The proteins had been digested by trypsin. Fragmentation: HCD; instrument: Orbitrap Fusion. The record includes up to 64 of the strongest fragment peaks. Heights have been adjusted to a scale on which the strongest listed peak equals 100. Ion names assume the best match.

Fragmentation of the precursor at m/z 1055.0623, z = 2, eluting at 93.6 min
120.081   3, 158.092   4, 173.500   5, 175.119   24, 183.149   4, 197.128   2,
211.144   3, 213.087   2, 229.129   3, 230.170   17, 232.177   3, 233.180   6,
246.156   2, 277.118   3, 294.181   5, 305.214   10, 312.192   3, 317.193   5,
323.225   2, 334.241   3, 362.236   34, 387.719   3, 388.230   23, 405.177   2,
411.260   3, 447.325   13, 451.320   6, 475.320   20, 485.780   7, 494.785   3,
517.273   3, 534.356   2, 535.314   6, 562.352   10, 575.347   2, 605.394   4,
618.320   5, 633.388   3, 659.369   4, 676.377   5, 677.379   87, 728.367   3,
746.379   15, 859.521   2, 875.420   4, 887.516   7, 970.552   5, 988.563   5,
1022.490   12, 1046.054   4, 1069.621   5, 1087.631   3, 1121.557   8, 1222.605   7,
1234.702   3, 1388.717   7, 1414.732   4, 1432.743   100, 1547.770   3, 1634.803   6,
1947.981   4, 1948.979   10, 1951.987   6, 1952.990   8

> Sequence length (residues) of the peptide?
It has 17 residues.

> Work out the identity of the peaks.
y1 at 175.119; y2 at 246.156; y3 at 317.193; y4 at 388.230; y5 at 517.273; y6 at 618.320; y7 at 746.379; y8 at 875.420; y9 at 1022.490; y10 at 1121.557; y11 at 1222.605; y13 at 1432.743; y14 at 1547.770; y15 at 1634.803; b1 at 362.236; b2 at 475.320; b3 at 562.352; b4 at 677.379; b6 at 887.516; b7 at 988.563; b8 at 1087.631; b9 at 1234.702; y1-NH3 at 158.092; y2-NH3 at 229.129; y7-H2O at 728.367; y13-H2O at 1414.732; b4-H2O at 659.369; b7-H2O at 970.552; b8-H2O at 1069.621; a1 at 334.241; a2 at 447.325; a3 at 534.356; a6 at 859.521; p-H2O++ at 1046.054; internal PL-CO at 183.149; internal PL at 211.144; internal DP at 213.087; internal FE at 277.118; internal PLT-H2O at 294.181; internal PLT at 312.192; internal FEQ at 405.177; internal PLTV at 411.260; imm F at 120.081; whole tag at 305.214

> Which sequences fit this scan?
(+304.21)-GISDPLTVFEQTEAAAR
Chance of being right: 0.99

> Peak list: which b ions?
b1, b2, b3, b4, b6, b7, b8 and b9.

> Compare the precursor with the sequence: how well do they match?
Against the calculated m/z of 1055.0610, the error is +1.2 ppm.